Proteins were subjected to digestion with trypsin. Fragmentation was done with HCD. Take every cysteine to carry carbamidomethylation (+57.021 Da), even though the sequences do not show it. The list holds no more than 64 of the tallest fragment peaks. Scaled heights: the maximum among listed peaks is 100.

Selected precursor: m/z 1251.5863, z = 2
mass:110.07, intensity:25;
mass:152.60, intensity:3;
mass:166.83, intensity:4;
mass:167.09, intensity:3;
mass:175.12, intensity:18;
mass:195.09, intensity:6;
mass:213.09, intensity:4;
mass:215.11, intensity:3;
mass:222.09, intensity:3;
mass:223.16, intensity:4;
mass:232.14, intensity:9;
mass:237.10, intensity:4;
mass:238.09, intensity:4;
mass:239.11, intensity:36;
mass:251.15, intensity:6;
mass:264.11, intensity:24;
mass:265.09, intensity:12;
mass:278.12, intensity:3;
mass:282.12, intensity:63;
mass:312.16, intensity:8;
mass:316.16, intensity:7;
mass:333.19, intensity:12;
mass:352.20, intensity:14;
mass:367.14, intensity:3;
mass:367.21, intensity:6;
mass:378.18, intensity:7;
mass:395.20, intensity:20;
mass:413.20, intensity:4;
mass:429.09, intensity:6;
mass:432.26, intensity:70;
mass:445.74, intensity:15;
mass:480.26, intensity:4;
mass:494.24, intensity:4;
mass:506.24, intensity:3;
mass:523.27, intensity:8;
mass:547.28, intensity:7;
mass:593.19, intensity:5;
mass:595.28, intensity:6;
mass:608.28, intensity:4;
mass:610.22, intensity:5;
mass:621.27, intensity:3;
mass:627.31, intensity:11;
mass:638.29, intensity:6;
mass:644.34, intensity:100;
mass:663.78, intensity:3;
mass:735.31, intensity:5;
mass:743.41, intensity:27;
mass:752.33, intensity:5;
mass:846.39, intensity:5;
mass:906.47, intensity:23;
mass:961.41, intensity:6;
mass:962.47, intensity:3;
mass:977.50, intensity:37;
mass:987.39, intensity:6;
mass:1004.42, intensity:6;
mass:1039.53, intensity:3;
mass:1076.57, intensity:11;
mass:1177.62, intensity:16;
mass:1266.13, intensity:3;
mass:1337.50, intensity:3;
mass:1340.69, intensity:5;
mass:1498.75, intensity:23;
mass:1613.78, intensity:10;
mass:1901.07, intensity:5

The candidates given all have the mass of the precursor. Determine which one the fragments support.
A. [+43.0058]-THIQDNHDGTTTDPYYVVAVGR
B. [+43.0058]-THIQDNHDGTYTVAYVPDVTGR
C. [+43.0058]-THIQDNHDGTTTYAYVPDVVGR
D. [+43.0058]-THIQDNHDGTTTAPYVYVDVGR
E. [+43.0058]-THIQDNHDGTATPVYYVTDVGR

[+43.0058]-THIQDNHDGTYTVAYVPDVTGR, choice B.

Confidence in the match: almost certain
Fragment ions: 110.07 is immonium H | 175.12 is y1+ | 213.09 is int PD | 215.11 is y2-NH3+ | 223.16 is int HI-CO | 232.14 is y2+ | 251.15 is int HI | 264.11 is b2-H2O+ | 282.12 is b2+ | 312.16 is int VPD | 316.16 is y3-NH3+ | 333.19 is y3+ | 367.14 is int DNH | 367.21 is a3+ | 395.20 is b3+ | 413.20 is int PDVT | 432.26 is y4+ | 494.24 is int HIQD | 506.24 is b4-NH3+ | 523.27 is b4+ | 547.28 is y5+ | 621.27 is b5-NH3+ | 627.31 is y6-NH3+ | 638.29 is b5+ | 644.34 is y6+ | 735.31 is b6-NH3+ | 743.41 is y7+ | 752.33 is b6+ | 906.47 is y8+ | 977.50 is y9+ | 987.39 is b8-NH3+ | 1004.42 is b8+ | 1076.57 is y10+ | 1177.62 is y11+ | 1340.69 is y12+ | 1498.75 is y14+ | 1613.78 is y15+